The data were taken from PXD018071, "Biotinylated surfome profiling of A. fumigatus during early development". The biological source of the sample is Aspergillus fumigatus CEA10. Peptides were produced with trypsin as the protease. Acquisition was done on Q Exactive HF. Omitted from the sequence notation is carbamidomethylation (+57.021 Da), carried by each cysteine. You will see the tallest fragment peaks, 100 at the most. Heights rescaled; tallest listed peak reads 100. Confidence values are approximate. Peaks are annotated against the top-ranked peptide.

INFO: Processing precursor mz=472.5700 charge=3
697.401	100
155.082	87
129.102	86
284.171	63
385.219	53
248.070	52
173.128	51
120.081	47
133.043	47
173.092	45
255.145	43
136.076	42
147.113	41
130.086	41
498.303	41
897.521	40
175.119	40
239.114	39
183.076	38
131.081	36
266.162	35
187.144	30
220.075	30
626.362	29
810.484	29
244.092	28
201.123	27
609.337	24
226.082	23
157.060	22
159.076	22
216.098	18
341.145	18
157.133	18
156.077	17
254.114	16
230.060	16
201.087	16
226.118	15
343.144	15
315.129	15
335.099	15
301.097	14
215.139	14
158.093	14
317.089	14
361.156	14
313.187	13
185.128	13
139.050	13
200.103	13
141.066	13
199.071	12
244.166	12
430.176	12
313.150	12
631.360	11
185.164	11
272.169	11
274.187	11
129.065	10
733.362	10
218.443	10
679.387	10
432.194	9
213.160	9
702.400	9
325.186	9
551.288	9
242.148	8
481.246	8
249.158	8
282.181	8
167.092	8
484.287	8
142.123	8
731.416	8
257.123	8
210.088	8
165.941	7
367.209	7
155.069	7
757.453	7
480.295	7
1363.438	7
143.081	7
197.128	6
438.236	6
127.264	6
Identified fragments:
147.113,y1+
284.171,y2+
385.219,y3+
498.303,y4+
626.362,y5+
697.401,y6+
810.484,y7+
897.521,y8+
201.087,b2+
129.102,y1-H2O+
130.086,y1-NH3+
266.162,y2-H2O+
367.209,y3-H2O+
480.295,y4-H2O+
609.337,y5-NH3+
679.387,y6-H2O+
183.076,b2-H2O+
254.114,b3-H2O+
341.145,b4-H2O+
173.092,a2+
313.187,internal LAQ
317.089,internal SCS-H2O
335.099,internal SCS
343.144,internal CSL-H2O
361.156,internal CSL
432.194,internal CSLA
133.043,C(cam) immonium
Putative peptide: EAASCSLAQLTHK
Estimated confidence: near certain, 99%
Calculated mass: 1414.6875 Da; Precursor error: +0.5 ppm; Intensity explained: 44%; Bonds covered: 9 of 12; Protein: Small ribosomal subunit protein eS1 (rps1, Q4WTM9); Location: 175-187; Stretches of unproven order: E1-A2, A3-C5